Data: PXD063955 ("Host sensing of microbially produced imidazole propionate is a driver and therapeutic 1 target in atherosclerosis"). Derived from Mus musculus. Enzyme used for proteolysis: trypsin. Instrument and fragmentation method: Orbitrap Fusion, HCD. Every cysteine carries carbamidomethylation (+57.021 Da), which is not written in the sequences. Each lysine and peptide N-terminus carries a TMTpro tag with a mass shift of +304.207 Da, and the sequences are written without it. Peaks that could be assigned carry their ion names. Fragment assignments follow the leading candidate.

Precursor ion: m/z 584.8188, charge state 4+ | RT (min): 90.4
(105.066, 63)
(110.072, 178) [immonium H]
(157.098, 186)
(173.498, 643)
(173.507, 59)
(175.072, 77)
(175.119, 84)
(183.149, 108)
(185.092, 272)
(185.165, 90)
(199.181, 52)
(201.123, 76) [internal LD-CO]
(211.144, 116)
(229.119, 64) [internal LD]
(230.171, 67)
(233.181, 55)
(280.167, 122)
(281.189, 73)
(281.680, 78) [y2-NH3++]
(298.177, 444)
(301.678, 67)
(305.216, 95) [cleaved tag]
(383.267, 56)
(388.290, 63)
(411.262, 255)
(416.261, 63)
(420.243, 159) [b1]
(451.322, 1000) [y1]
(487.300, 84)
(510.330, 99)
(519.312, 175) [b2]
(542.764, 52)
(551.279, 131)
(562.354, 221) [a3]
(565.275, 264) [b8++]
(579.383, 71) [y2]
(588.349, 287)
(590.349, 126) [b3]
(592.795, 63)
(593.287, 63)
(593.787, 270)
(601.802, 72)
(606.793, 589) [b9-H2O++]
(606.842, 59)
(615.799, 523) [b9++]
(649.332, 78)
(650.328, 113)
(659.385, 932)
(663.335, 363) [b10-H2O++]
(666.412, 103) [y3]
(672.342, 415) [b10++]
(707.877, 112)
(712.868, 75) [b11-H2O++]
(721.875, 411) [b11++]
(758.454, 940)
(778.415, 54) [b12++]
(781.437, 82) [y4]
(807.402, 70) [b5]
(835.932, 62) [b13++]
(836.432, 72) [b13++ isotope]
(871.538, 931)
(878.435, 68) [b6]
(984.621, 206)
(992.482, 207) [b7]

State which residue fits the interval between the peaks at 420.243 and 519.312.
Here the gap is 99.069, a match for valine (V) with its residue mass of 99.068.

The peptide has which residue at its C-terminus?
It is lysine (K).

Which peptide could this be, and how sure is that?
{"DVACGANHTLVLDSQK": "99%"}

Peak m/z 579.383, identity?
m/z 579.383 is assigned as y2, that is, the last 2 residues (QK), charge 1+.

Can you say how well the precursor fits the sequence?
theoretical_mz=584.8186; error=+0.4 ppm.

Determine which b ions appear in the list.
b1, b2, b3, b5, b6, b7, b8, b9, b10, b11, b12 and b13.